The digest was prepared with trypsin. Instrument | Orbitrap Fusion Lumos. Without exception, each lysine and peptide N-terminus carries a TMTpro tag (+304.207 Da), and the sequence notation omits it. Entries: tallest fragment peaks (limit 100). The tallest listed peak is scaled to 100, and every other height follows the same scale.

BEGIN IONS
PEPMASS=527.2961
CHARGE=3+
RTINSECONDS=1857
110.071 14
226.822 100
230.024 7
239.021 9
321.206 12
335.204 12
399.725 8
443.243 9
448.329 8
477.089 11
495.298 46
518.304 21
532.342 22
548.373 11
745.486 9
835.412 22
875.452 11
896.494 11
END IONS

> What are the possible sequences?
QVHESM[Oxidation]PK - confident, 99%

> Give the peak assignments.
- 110.071: imm. H
- 335.204: b3^2+
- 399.725: b4^2+
- 443.243: b5^2+
- 532.342: b2
- 548.373: y2

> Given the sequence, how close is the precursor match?
The calculated m/z equals 527.2968; accordingly, the error equals -1.3 ppm.

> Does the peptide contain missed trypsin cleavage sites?
Missed cleavages: none.